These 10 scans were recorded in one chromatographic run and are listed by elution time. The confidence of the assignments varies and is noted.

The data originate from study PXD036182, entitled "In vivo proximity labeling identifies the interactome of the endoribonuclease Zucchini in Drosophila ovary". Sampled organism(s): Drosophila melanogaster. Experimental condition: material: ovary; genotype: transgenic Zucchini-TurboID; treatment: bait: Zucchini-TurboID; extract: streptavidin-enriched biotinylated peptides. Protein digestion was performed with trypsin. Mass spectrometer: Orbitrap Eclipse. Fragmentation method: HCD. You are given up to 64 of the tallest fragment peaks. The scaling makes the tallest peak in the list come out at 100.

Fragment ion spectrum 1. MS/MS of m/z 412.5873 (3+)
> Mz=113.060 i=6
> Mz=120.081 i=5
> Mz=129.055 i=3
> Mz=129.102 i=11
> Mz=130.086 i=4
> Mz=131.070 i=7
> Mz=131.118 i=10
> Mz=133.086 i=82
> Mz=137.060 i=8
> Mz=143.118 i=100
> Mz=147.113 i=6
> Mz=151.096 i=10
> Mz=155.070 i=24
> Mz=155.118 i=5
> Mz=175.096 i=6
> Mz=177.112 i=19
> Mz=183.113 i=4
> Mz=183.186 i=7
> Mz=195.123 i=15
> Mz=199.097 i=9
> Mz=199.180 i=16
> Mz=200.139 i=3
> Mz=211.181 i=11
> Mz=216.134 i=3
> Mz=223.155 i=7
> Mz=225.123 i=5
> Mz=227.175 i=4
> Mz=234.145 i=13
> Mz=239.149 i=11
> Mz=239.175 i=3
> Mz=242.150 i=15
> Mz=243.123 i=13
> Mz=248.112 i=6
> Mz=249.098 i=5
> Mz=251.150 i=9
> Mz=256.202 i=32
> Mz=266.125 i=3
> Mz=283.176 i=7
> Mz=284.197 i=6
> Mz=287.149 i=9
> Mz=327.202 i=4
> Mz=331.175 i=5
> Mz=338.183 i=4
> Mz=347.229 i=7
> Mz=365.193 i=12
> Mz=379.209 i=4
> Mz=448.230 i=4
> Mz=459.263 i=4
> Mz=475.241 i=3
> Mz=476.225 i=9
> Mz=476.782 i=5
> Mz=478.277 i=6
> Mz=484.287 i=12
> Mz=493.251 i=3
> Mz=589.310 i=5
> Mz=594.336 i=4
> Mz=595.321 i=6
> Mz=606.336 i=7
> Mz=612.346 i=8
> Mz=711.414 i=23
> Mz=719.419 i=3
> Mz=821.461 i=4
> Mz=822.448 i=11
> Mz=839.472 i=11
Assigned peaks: y1+ +K 147.113; y2+ +S 234.145; y3+ +I 347.229; y4+ +H 484.287; y5+ +Q 612.346; y6+ +V 711.414; y7+ +Q 839.472; y8++ +L 476.782; b2+ +(+57.02)-LL 284.197; y1-H2O+ 129.102; y1-NH3+ 130.086; y2-H2O+ 216.134; y5-H2O+ 594.336; y5-NH3+ 595.321; y7-H2O+ 821.461; y7-NH3+ 822.448; a1+ 143.118; a2+ 256.202; HIS internal 338.183; VQH internal 365.193; QHI internal 379.209; VQHI internal 478.277; QVQH internal 493.251
Proposed sequence: (+57.02)-LLLQVQHISK (prob. 70%)

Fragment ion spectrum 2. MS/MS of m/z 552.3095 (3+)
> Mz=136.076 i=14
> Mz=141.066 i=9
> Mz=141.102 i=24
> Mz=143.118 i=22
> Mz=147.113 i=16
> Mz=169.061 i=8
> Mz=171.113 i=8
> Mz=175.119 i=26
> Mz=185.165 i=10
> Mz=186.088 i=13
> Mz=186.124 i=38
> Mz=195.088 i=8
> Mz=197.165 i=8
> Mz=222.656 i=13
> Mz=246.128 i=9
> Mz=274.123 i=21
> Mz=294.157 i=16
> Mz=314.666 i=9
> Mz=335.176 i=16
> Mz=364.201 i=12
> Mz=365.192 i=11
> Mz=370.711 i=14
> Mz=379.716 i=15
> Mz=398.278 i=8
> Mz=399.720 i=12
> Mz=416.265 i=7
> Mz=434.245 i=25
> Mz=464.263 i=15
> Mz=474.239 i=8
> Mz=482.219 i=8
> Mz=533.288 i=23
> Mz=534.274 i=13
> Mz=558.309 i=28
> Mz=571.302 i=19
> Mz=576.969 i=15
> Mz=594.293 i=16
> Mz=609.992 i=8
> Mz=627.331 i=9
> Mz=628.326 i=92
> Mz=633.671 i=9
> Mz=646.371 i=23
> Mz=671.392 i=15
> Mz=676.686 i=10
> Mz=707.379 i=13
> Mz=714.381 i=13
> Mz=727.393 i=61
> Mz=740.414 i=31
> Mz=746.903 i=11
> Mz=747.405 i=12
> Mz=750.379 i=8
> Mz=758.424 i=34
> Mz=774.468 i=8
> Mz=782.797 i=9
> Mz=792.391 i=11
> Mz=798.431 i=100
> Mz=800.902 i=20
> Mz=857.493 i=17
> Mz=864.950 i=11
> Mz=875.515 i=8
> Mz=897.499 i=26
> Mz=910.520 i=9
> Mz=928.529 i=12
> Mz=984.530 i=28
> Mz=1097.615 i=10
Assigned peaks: y1+ +K 147.113; y3+ +GM 335.176; y4+ +V 434.245; y5+ +H 571.302; y6+ +G 628.326; y6++ 314.666; y7+ +V 727.393; y7++ 364.201; y8+ +A 798.431; y8++ 399.720; y9+ +V 897.499; y10+ +S 984.530; y11+ +L 1097.615; b1+ +(+57.02)-K 186.124; b3+ +VL 398.278; b4+ +C(+57.02) 558.309; b5+ +L 671.392; b6+ +S 758.424; b6++ 379.716; b7+ +V 857.493; b8+ +A 928.529; b6-H2O+ 740.414; b6-H2O++ 370.711; b8-H2O+ 910.520; VA-CO internal 143.118; VA internal 171.113; GH internal 195.088; LC(+57.02)-CO internal 246.128; LC(+57.02) internal 274.123; VGH internal 294.157; AVGH internal 365.192; LC(+57.02)LS internal 474.239
Proposed sequence: (+57.02)-KVLC(+57.02)LSVAVGHVGMK (prob. 55%); alternatively K(+57.02)VLC(+57.02)LSVAVGHVGMK (prob. 20%)
The fragments leave the site open.

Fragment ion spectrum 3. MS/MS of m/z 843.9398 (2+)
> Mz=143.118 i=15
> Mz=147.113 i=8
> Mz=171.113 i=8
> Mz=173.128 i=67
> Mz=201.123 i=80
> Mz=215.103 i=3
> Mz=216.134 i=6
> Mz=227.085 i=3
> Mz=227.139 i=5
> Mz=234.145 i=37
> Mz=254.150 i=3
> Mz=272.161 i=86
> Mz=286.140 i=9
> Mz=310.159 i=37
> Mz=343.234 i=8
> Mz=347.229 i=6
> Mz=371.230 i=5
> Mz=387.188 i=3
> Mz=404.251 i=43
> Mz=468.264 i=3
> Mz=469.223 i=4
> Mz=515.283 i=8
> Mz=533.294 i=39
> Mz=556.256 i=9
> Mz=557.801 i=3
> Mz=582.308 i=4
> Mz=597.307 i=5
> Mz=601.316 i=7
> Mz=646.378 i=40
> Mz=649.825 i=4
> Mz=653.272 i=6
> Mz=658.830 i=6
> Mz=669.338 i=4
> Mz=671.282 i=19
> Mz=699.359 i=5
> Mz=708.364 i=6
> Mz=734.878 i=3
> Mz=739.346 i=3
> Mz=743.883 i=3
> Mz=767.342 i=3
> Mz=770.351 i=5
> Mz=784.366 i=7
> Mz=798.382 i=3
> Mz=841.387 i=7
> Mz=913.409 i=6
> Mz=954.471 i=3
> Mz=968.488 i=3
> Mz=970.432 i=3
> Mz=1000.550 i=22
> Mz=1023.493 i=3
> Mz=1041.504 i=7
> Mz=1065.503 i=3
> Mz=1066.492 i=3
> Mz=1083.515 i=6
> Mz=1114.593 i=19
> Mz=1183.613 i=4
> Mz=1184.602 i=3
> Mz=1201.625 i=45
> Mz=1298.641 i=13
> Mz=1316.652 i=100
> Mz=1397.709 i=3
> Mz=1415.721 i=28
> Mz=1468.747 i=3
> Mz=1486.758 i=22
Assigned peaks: y1+ +K 147.113; y2+ +S 234.145; y3+ +L 347.229; y4+ +G 404.251; y5+ +E 533.294; y6+ +L 646.378; y7+ +K(+226.08) 1000.550; y8+ +N 1114.593; y8++ 557.801; y9+ +S 1201.625; y9++ 601.316; y10+ +D 1316.652; y10++ 658.830; y11+ +V 1415.721; y11++ 708.364; y12+ +A 1486.758; y12++ 743.883; b2+ +SL 201.123; b3+ +A 272.161; b4+ +V 371.230; b8+ 1041.504; y2-H2O+ 216.134; y5-H2O+ 515.283; y9-H2O+ 1183.613; y9-NH3+ 1184.602; y10-H2O+ 1298.641; y10-H2O++ 649.825; y11-H2O+ 1397.709; y11-H2O++ 699.359; y12-H2O+ 1468.747; y12-H2O++ 734.878; b3-H2O+ 254.150; b8-H2O+ 1023.493; a2+ 173.128; a4+ 343.234; AV-CO internal 143.118; AV internal 171.113; VD internal 215.103; AVD internal 286.140; EGLS internal 387.188; K(+226.08)L internal 468.264; NK(+226.08) internal 469.223; SNK(+226.08) internal 556.256; NK(+226.08)L internal 582.308; K(+226.08)LE internal 597.307; SNK(+226.08)L internal 669.338; DSNK(+226.08) internal 671.282
Proposed sequence: SLAVDSNK(+226.08)LEGLSK (prob. 90%)

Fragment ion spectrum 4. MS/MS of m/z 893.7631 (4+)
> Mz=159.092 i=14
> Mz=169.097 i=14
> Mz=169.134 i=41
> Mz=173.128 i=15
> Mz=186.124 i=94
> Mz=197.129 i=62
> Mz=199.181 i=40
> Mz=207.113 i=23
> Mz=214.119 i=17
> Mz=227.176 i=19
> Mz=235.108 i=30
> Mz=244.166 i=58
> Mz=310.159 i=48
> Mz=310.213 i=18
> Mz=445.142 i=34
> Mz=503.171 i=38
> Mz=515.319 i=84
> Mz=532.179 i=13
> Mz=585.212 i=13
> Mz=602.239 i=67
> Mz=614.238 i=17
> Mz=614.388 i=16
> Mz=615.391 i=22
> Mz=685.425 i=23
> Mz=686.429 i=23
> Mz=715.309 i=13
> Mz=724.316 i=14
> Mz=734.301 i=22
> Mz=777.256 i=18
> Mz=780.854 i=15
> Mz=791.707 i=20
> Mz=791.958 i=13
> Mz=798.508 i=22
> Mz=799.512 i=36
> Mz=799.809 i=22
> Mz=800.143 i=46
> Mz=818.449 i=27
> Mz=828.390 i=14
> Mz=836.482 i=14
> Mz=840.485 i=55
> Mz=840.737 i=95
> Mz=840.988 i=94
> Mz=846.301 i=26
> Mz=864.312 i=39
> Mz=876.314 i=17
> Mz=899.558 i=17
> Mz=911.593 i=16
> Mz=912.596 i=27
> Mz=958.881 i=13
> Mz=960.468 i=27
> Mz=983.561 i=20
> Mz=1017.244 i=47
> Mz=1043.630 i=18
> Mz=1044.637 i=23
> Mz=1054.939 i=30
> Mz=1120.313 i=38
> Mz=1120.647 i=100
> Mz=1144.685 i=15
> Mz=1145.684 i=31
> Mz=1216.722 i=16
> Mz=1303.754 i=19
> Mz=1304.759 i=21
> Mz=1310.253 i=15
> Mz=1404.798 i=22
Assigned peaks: y2+ +PK 244.166; y22++ 1310.253; y25+++ +GSK(+57.02) 983.561; y26+++ +T 1017.244; y27+++ +I 1054.939; y29+++ +PV 1120.313; y29++++ 840.485; b2+ +NV 214.119; a2+ 186.124; y29++++ iso1 840.737; y29++++ iso2 840.988; y29+++ iso1 1120.647
Proposed sequence: NVPVITGSK(+57.02)DLQNVNITLRILYRPIPDQLPK (prob. 30%)

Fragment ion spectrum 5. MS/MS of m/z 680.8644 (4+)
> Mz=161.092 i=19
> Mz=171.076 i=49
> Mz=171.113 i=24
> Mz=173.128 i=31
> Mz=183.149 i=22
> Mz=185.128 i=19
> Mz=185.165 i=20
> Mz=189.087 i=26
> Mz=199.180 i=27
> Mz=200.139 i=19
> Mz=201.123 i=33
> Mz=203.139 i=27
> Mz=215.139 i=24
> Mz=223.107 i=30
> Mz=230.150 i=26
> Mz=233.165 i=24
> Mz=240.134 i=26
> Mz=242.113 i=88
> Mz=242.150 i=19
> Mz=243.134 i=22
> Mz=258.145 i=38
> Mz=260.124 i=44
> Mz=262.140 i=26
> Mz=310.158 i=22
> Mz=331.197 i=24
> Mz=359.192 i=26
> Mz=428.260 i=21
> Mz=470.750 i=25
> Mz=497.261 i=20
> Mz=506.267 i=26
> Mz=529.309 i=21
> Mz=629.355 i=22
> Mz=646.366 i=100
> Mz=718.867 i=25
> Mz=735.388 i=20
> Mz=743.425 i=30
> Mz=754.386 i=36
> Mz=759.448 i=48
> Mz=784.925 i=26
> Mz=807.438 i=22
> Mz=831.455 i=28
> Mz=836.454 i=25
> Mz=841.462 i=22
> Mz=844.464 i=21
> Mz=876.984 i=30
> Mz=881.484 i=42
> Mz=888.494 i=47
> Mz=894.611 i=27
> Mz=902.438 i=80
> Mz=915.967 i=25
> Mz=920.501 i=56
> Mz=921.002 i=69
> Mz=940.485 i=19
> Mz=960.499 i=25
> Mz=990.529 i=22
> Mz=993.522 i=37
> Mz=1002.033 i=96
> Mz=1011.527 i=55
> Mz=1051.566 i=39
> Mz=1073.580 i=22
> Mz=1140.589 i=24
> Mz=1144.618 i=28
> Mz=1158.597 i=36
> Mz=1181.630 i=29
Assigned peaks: y2+ +DK 262.140; y3++ +D 189.087; y8+ 831.455; y9+ +E 960.499; y10+ +L 1073.580; y11+ +A 1144.618; y12++ +I 629.355; y15++ +NIE 807.438; y17++ +C(+57.02)G 915.967; b6+ 646.366; b7+ +L 759.448; b8+ +E 888.494
Proposed sequence: TRFGLALEC(+57.02)GNIEIALEAAKALDDK via the M+2 peak (prob. 90%)

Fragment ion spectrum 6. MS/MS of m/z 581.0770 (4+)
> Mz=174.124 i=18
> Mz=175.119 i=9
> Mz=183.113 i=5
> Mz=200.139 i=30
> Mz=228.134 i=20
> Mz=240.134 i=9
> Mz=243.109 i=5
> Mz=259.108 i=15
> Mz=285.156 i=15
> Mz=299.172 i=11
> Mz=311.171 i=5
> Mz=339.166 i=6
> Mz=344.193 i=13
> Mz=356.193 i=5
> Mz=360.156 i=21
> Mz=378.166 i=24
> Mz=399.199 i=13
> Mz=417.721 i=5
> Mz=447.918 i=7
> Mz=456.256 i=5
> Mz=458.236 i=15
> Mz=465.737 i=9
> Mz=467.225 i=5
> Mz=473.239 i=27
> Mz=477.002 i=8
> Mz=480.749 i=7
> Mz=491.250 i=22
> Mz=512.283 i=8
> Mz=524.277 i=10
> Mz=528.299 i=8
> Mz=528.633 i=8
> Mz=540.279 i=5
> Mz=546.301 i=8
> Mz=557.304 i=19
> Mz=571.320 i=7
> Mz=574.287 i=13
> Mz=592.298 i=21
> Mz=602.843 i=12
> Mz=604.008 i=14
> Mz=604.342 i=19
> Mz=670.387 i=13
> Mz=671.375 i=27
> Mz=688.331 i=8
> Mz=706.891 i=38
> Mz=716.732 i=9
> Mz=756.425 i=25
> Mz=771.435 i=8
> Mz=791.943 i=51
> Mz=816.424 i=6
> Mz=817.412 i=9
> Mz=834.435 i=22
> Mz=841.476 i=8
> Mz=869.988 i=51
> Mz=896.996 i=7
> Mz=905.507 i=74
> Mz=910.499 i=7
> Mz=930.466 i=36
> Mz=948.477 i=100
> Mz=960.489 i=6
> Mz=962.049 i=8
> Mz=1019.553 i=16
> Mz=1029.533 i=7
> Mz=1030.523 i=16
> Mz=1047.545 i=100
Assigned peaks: y1+ +R 175.119; y9++ 546.301; y10++ +I 602.843; y11++ +H 671.375; y11+++ 447.918; y12++ +A 706.891; y13++ +V 756.425; y14++ +A 791.943; y14+++ 528.299; y15++ +V 841.476; y16++ +G 869.988; y17++ +A 905.507; y17+++ 604.008; y18++ +I 962.049; b2+ +(+57.02)-VQ 285.156; b3+ +N 399.199; b4+ +I 512.283; y17-NH3++ 896.996; AGV internal 228.134; NIA internal 299.172; QNI internal 356.193; y14+++ iso1 528.633; y17+++ iso1 604.342
Proposed sequence: (+57.02)-VQNIAGVAVAHINGFISELRR (prob. 60%)

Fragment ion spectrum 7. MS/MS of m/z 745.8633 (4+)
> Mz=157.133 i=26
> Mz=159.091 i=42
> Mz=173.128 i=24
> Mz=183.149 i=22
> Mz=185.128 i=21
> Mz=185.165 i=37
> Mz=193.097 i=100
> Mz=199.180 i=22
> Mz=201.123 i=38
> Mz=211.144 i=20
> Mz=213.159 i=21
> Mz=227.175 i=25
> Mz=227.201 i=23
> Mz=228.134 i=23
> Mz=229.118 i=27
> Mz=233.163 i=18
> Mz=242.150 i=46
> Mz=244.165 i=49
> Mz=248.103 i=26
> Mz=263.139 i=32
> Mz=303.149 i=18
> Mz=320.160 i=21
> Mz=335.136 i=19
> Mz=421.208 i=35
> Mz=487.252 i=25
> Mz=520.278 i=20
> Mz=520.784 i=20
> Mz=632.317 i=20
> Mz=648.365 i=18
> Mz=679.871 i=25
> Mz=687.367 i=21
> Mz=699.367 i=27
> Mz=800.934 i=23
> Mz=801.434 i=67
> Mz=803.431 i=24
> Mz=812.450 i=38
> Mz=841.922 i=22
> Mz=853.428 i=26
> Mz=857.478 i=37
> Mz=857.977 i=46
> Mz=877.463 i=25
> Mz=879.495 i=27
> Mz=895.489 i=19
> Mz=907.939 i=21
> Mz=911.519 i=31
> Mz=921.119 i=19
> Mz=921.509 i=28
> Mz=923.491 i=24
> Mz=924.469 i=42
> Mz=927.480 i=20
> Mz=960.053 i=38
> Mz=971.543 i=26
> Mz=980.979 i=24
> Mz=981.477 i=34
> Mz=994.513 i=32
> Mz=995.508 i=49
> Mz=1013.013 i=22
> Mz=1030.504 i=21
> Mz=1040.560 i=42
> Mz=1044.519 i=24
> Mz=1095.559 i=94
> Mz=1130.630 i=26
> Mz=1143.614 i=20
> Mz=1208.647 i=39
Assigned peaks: y8+ 994.513; y9+ +T 1095.559; y10+ +I 1208.647; y14++ 841.922; y16++ +FM 980.979; y17++ +V 1030.504; b2+ +(+57.02)-YN 335.136; a1+ 193.097; y16++ iso1 981.477
Proposed sequence: (+57.02)-YNEELSKVFMSC(+57.02)NLITGMFQRLDK (prob. 30%)

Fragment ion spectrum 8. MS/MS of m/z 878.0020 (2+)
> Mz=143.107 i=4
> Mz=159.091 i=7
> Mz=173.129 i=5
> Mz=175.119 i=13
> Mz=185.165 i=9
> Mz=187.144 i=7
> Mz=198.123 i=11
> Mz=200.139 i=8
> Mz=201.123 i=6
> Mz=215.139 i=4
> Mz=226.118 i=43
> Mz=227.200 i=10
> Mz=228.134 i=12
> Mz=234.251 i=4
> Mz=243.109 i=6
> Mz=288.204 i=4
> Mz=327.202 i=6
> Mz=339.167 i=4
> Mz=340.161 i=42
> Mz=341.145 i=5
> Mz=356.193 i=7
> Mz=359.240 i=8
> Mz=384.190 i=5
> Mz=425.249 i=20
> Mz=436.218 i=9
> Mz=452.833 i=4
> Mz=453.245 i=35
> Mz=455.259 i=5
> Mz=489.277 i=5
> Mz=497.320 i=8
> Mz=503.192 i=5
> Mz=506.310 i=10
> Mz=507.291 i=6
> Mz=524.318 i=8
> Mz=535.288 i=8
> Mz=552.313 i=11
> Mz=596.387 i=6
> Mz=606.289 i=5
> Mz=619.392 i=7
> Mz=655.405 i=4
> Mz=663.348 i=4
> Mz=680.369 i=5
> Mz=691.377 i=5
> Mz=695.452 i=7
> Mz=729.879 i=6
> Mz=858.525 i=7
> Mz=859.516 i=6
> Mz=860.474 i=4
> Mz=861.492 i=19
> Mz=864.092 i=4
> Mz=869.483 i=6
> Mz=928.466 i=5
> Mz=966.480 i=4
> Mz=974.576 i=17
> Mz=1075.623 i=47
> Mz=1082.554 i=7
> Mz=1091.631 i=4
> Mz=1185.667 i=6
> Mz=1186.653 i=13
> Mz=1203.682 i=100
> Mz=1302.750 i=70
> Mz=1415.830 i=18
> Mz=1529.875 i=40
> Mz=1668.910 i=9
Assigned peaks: y1+ +R 175.119; y2+ +L 288.204; y3+ +A 359.240; y4+ +F 506.310; y5+ +L 619.392; y7+ +NQ 861.492; y8+ +L 974.576; y9+ +T 1075.623; y10+ +Q 1203.682; y11+ +V 1302.750; y12+ +L 1415.830; y13+ +N 1529.875; b2+ +PQ 226.118; b3+ +N 340.161; b4+ +L 453.245; b5+ +V 552.313; b6+ +Q 680.369; y4-NH3+ 489.277; y10-H2O+ 1185.667; y10-NH3+ 1186.653; b4-NH3+ 436.218; b5-NH3+ 535.288; b6-NH3+ 663.348; a2+ 198.123; a4+ 425.249; a5+ 524.318; parent-NH3++ 869.483; TL-CO internal 187.144; NL-CO internal 200.139; TL internal 215.139; NL internal 228.134; QN internal 243.109; NLV internal 327.202; QNL internal 356.193; QNLV internal 455.259
Proposed sequence: PQNLVQTLNQLFALR (prob. 99%)

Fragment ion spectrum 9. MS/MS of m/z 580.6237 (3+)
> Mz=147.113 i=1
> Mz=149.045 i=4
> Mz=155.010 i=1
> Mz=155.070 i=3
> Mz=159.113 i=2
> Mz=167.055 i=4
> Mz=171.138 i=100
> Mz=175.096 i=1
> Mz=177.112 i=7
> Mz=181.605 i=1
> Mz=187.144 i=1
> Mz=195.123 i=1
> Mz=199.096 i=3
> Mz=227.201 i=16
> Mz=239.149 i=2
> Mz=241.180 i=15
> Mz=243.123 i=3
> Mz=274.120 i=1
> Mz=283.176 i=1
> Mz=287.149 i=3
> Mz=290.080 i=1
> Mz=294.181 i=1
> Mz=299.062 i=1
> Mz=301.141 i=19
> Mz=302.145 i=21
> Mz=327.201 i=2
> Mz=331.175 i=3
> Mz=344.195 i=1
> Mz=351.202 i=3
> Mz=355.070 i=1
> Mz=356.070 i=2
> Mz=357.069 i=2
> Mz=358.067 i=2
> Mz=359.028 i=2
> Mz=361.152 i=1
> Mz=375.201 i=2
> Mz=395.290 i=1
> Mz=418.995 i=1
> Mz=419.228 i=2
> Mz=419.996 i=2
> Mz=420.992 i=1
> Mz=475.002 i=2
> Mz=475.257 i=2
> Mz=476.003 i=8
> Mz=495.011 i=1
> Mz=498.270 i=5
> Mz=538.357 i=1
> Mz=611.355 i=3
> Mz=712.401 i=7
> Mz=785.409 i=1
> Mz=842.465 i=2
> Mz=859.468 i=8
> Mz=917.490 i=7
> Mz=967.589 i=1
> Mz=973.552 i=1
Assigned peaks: y1+ +K 147.113; y2+ +F 294.181; y3+ +G 351.202; y4+ +F 498.270; y5+ +L 611.355; y6+ +T 712.401; y7+ +F 859.468; b3-H2O+ 274.120; b4-H2O+ 361.152
Proposed sequence: GSFSVEC(+57.02)IFTLFGFK via the M+1 peak (prob. 90%)

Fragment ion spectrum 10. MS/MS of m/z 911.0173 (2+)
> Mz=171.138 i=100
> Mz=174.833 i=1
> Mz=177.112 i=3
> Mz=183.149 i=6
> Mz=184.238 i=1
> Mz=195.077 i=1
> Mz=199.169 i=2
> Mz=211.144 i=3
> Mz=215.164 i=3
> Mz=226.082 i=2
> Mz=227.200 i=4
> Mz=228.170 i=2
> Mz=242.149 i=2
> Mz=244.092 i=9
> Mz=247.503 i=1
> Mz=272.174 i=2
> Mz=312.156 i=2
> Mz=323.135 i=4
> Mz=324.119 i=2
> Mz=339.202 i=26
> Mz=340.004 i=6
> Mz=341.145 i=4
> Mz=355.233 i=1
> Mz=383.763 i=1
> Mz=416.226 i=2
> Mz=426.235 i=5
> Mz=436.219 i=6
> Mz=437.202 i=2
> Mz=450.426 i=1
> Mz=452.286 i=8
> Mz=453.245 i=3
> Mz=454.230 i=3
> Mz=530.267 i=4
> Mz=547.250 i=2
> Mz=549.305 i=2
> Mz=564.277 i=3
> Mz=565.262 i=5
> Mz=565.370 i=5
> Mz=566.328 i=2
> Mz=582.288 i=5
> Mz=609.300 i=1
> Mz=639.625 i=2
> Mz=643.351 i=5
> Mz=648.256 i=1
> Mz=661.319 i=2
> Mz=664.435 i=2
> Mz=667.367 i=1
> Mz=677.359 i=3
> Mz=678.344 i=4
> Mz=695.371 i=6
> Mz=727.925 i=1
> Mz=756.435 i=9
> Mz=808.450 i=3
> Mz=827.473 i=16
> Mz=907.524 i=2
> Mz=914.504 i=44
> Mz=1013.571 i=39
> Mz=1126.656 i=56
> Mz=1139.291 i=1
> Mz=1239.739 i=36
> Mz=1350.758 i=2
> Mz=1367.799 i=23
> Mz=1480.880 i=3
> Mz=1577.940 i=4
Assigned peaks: y2+ +PR 272.174; y4+ +SG 416.226; y5+ +N 530.267; y6+ +I 643.351; y7+ +I 756.435; y8+ +A 827.473; y9+ +S 914.504; y10+ +V 1013.571; y11+ +L 1126.656; y12+ +I 1239.739; y13+ +Q 1367.799; y14+ +L 1480.880; y15+ +P 1577.940; b2+ +EN 244.092; b3+ +P 341.145; b4+ +L 454.230; b5+ +Q 582.288; b6+ +I 695.371; b7+ +L 808.450; b8+ +V 907.524; b2-H2O+ 226.082; b3-H2O+ 323.135; b3-NH3+ 324.119; b4-H2O+ 436.219; b4-NH3+ 437.202; b5-H2O+ 564.277; b5-NH3+ 565.262; b6-H2O+ 677.359; b6-NH3+ 678.344; a4+ 426.235; PL-CO internal 183.149; PL internal 211.144; LQ internal 242.149; PLQ internal 339.202; LQI internal 355.233; PLQI internal 452.286; NPLQ internal 453.245; PLQIL internal 565.370; PLQILV internal 664.435
Proposed sequence: ENPLQILVSAIINSGPR (prob. 99%)